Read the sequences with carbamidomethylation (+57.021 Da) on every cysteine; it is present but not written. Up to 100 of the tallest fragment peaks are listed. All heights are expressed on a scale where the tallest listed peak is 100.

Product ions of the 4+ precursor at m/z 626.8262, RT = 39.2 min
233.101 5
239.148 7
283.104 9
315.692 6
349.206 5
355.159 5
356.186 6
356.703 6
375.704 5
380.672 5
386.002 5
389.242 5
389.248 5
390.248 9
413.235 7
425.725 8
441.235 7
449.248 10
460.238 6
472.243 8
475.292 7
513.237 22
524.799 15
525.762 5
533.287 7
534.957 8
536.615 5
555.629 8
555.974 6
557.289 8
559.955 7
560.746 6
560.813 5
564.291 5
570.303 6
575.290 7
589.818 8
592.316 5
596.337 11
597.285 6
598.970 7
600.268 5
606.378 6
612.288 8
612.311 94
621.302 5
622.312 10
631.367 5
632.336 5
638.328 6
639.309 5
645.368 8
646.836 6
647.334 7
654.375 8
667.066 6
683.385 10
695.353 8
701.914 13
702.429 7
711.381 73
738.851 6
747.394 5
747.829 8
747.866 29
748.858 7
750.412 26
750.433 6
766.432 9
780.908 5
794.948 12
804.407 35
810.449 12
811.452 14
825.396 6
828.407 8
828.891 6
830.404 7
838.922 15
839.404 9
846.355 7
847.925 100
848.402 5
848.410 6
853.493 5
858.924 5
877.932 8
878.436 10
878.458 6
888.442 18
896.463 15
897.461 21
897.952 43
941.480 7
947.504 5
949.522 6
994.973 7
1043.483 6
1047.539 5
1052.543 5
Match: [Carbamyl]-RPTDVVVSISDDRGDVPTYNKK
Chance of being right: 25%
Observed mass: 2503.276 Da
Marked peaks: 356.19 is b6++ | 375.70 is y6++ | 389.25 is y3+ | 449.25 is b8++ | 513.24 is b4+ | 536.62 is y14+++ | 612.31 is b5+ | 622.31 is precursor-H2O++++ | 638.33 is y11-NH3++ | 646.84 is y11++ | 647.33 is y11++ iso1 | 683.39 is a6+ | 695.35 is y12-H2O++ | 711.38 is b6+ | 738.85 is y13-H2O++ | 747.87 is y13++ | 750.41 is y6+ | 804.41 is y14++ | 810.45 is b7+ | 828.41 is b15++ | 838.92 is y15-H2O++ | 839.40 is y15-NH3++ | 847.93 is y15++ | 877.93 is b16++ | 878.44 is b16++ iso1 | 888.44 is y16-H2O++ | 897.46 is b8+

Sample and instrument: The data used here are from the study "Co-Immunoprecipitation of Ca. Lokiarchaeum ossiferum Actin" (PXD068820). Sample source (organism): Candidatus Lokiarchaeum ossiferum. Experimental condition: material: formaldehyde-crosslinked cell lysate; treatment: IgG beads (control); extract: immunoprecipitation, on-bead digest. The sample was digested using trypsin. The instrument in this experiment was timsTOF HT.